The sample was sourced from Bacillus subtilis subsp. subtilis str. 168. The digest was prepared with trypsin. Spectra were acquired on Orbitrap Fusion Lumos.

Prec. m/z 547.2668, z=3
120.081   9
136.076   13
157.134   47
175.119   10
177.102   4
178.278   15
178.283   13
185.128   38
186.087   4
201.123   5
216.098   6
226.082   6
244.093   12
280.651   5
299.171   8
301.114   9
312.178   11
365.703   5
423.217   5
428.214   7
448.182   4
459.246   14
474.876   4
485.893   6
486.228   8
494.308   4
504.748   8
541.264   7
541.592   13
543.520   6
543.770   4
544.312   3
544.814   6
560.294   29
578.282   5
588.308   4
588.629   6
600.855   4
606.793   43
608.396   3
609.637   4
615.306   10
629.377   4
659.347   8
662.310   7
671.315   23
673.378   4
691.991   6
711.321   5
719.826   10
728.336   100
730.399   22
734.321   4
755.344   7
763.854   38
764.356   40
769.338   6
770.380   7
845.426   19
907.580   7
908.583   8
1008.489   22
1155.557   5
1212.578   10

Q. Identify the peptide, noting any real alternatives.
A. LANEGFYDGLTFHR (0.99)

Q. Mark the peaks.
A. 175.119 (y1 +R), 312.178 (y2 +H), 459.246 (y3 +F), 560.294 (y4 +T), 280.651 (y4++), 673.378 (y5 +L), 730.399 (y6 +G), 365.703 (y6++), 845.426 (y7 +D), 423.217 (y7++), 1008.489 (y8 +Y), 504.748 (y8++), 1155.557 (y9 +F), 578.282 (y9++), 1212.578 (y10 +G), 606.793 (y10++), 671.315 (y11++ +E), 728.336 (y12++ +N), 485.893 (y12+++), 763.854 (y13++ +A), 185.128 (b2 +LA), 299.171 (b3 +N), 428.214 (b4 +E), 662.310 (y11-H2O++), 719.826 (y12-NH3++), 755.344 (y13-NH3++), 157.134 (a2), 541.264 (parent-H2O+++), 541.592 (parent-NH3+++), 186.087 (int(AN)), 216.098 (int(NE-CO)), 226.082 (int(NE-H2O)), 244.093 (int(NE)), 301.114 (int(NEG)), 448.182 (int(NEGF)), 120.081 (imm F), 136.076 (imm Y), 486.228 (y12+++ isotope), 764.356 (y13++ isotope)